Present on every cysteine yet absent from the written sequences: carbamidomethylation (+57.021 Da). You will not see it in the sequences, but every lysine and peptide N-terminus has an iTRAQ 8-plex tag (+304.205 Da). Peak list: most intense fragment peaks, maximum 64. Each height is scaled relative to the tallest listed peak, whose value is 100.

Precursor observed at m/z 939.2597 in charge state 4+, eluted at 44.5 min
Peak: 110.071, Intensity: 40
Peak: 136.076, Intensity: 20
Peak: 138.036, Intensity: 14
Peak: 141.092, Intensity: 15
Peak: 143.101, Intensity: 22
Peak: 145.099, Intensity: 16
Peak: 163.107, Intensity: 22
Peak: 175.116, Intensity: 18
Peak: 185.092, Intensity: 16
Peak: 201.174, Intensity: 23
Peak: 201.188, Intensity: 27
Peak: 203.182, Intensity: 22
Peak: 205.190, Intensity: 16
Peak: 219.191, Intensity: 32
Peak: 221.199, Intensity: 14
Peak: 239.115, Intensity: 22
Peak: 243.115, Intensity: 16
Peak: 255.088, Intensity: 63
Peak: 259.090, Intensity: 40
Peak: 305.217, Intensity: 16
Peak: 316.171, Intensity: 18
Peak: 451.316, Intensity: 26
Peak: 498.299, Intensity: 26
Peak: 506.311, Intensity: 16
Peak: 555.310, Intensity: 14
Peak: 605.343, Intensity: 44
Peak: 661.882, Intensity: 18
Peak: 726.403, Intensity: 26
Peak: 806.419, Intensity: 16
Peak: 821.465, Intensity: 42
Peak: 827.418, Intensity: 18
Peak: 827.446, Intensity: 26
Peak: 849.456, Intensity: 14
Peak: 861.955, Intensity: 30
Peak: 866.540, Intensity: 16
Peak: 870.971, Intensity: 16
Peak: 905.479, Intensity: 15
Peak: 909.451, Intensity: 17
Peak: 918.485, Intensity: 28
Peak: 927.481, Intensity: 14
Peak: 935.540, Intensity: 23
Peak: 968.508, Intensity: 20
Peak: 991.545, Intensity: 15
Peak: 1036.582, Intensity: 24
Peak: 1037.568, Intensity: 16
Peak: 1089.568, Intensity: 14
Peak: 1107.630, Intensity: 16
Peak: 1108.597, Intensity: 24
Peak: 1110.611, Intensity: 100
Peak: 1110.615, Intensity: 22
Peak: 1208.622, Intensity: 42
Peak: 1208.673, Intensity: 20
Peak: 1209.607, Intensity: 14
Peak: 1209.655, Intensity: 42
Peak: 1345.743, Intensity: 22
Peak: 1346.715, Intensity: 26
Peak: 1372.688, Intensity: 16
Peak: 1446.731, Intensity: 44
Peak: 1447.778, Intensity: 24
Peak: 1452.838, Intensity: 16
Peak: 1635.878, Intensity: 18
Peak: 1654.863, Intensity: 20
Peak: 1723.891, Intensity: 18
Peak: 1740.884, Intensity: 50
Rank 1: KEEDVIESDSLIGQGVTHTATNPFALAFR, probability 0.99
Modified residues: only the fixed ones; Molecular formula: C152[13C]14H265N43[15N]2O53; Precursor error: +7.0 ppm; Intensity explained: 39%; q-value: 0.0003; From protein: Elongation factor Ts, mitochondrial (EFTS, A0A445D3C0); Protein positions: 329-357; Neutral mass: 3753.010 Da; Order not fixed by the main ion series: K1-E2, I12-V16, T17-H18, T19-N22, P23-A25, L26-F28
Assigned peaks: y1 (175.12); y4 (506.31); y7 (821.47); y11 (1208.62); y13 (1446.73); y21²⁺ (1108.60); b2 (866.54); b3²⁺ (498.30); b4 (1110.62); b5²⁺ (605.34); b6²⁺ (661.88); b7²⁺ (726.40); b9²⁺ (827.45); b10 (1740.88); b10²⁺ (870.97); b11²⁺ (927.48); b18³⁺ (849.46); y8-NH3 (918.49); y10-H2O (1089.57); b9-H2O (1635.88); b10-NH3 (1723.89); b10-H2O²⁺ (861.96); imm H (110.07)

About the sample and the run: The sample was obtained from Arachis hypogaea. Recorded for this sample: run type: fraction series; material: shell; extract: high-pH reversed-phase peptide fraction; itraq channels: mixed treatment conditions. Proteolytic enzyme: trypsin. MS used: TripleTOF 5600.